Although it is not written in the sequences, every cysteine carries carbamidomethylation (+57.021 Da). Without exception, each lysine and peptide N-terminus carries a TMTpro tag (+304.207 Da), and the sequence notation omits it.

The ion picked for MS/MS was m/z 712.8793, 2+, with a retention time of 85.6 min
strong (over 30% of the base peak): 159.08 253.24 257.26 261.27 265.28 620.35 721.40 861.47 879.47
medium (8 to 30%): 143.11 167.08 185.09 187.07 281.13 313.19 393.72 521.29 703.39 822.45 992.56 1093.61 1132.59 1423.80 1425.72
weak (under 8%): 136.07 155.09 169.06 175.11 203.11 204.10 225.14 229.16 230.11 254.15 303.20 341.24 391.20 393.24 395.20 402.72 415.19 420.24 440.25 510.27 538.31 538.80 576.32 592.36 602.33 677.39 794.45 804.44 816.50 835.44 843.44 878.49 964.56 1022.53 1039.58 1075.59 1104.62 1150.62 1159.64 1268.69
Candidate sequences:
* DTVTTGLTGAAN, 0.99
Elemental formula: C53[13C]7H102N14[15N]2O23 | Precursor error: -2.7 ppm | Matched intensity: 49% | Backbone bonds with an ion: 10 of 11 | Source protein: Perilipin-4 (Plin4, A0A3L7HKZ8) | Observed mass: 1423.744 Da | Termini: one end was not made by the enzyme | Residues whose order the peaks leave open: A11-N12
Marked peaks:
mz,ion
159.08,int TG
187.07,y2-NH3
204.10,y2
230.11,int TGA
415.19,y5-H2O
420.24,b1
521.29,b2
592.36,a3
620.35,b3
703.39,b4-H2O
721.40,b4
794.45,a5
804.44,b5-H2O
822.45,b5
861.47,b6-H2O
879.47,b6
964.56,a7
992.56,b7
1075.59,b8-H2O
1093.61,b8
1150.62,b9

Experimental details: This sample is of Cricetulus griseus origin. Recorded for this sample: run type: fraction series; strain: CHO-K1 GS; material: cells; extract: tryptic peptides, high pH reversed-phase fraction; fraction: fraction 1. Cleaved with trypsin. MS instrument: timsTOF Pro.